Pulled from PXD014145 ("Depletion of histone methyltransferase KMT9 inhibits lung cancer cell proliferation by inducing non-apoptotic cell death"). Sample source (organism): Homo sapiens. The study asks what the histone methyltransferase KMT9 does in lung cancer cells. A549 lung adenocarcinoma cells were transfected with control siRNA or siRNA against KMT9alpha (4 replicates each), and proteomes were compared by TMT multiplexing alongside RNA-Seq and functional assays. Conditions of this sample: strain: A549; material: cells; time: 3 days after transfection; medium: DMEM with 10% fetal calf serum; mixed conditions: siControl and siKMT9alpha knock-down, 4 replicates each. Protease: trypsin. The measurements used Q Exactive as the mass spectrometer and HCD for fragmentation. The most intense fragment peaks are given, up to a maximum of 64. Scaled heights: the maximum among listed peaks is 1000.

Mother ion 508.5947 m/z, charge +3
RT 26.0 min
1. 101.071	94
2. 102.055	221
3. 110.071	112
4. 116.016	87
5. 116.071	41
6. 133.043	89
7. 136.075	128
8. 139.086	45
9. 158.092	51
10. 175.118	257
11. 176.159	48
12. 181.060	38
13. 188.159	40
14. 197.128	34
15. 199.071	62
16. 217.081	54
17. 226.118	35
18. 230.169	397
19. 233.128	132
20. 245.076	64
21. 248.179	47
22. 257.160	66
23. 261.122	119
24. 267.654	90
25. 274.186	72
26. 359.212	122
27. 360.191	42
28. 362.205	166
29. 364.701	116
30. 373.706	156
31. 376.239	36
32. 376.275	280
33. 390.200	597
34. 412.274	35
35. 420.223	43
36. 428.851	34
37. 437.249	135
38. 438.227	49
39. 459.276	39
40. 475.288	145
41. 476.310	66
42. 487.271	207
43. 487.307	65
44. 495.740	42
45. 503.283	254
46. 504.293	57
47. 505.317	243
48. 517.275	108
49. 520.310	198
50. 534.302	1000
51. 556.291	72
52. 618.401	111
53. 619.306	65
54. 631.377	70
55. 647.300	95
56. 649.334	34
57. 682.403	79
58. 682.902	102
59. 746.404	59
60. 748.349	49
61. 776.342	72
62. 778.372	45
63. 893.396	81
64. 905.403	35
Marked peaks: 534.302 is y4, 230.169 is cleaved tag, 175.118 is y1, 102.055 is E immonium, 373.706 is b4^2, 437.249 is y3, 136.075 is Y immonium, 364.701 is b4-H2O^2, 517.275 is y4-NH3, 267.654 is y4^2, 133.043 is a1, 893.396 is y7, 274.186 is y2, 631.377 is b3, 257.160 is y2-NH3, 746.404 is b4, 158.092 is y1-NH3, 438.227 is b5^2, 778.372 is y6, 420.223 is y3-NH3, 495.740 is b6^2, 360.191 is PYV internal, 649.334 is y5
Best hit: C[+57.0215]LK[+229.1629]DEDPYVR (confident, 99%)
Modifications: carbamidomethylation on C1 and a TMT 6/10/11-plex tag on K3
Molecular formula: C63[13C]4H107N16[15N]O21S
Calculated mass: 1522.7653 Da
Share of listed intensity explained: 44%
Bond coverage: 7 of 9
Precursor neutral mass: 1522.762 Da
Order taken from the database: C1-K3